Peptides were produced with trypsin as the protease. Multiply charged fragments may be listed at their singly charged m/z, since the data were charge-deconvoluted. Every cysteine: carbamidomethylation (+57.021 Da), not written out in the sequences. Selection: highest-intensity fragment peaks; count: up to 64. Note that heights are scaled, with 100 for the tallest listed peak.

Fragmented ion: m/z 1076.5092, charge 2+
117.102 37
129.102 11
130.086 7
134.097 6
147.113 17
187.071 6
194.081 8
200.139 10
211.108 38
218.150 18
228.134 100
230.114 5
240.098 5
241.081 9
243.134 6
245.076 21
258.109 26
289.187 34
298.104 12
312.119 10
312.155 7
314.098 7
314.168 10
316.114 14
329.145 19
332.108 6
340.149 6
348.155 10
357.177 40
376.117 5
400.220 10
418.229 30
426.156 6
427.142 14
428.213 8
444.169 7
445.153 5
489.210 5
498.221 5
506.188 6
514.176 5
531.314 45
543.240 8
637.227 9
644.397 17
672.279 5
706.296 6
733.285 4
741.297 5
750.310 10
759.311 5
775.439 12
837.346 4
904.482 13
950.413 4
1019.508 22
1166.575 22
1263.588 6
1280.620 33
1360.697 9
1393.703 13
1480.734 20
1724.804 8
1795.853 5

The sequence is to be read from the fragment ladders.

Precursor neutral mass is 2151.004 Da (m/z 1076.5092, charge state 2+).

y ions read from the C-terminal end; the starting point is water plus a proton (19.018):
y1 147.113: +128.095 = K
y2 218.150: +71.037 = A
y3 289.187: +71.037 = A
y4 418.229: +129.042 = E
y5 531.314: +113.085 = L/I
y6 644.397: +113.083 = L/I
y7 775.439: +131.042 = M
y8 904.482: +129.043 = E
y9 1019.508: +115.026 = D
y10 1166.575: +147.067 = F
y11 1280.620: +114.045 = N
y12 1393.703: +113.083 = L/I
y13 1480.734: +87.031 = S
y15 1724.804: +244.070 = maybe D + E, or M(+15.99) + P; order not shown
y16 1795.853: +71.049 = A
Step from the final y ion to the whole peptide (MH+): 356.16 = a stretch of undetermined residues

b series, N-terminal end first, starting from the mass of a proton (1.007):
b2 228.134: +227.127 = maybe A + R, or L/I + N, or Q + V; order not shown
b3 357.177: +129.043 = E
b4 428.213: +71.036 = A
b5 543.240: +115.027 = D
b6 672.279: +129.039 = E
b7 759.311: +87.032 = S

These steps get as far as [gap 227.127]EADESLNFDEMLLEAAK, leaving the gaps open. Read L as L or I.

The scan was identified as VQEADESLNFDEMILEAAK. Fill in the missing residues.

227.127 = VQ (calculated 227.127)
Total: 2151.004 Da calculated, 2151.004 Da from the precursor.

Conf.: 99%
Fragment assignments:
mz,ion
228.134,b2
531.314,y5
357.177,b3
211.108,b2-NH3
289.187,y3
1280.620,y11
418.229,y4
258.109,int QE
1019.508,y9
1166.575,y10
245.076,int DE
1480.734,y13
329.145,int QEA
218.150,y2
147.113,y1
644.397,y6
316.114,int EAD
904.482,y8
1393.703,y12
775.439,y7
298.104,int EAD-H2O
129.102,y1-H2O
314.168,int LEA
400.220,y4-H2O
200.139,a2
1724.804,y15
543.240,b5
428.213,b4
314.098,int DES-H2O
130.086,y1-NH3
444.169,int QEAD
332.108,int DES
187.071,int AD
243.134,int LE
340.149,b3-NH3
1263.588,y11-NH3
506.188,int NFDE
240.098,int QE-H2O
376.117,int DEM
1795.853,y16
759.311,b7
741.297,b7-H2O
445.153,int EADE
672.279,b6
230.114,int QE-CO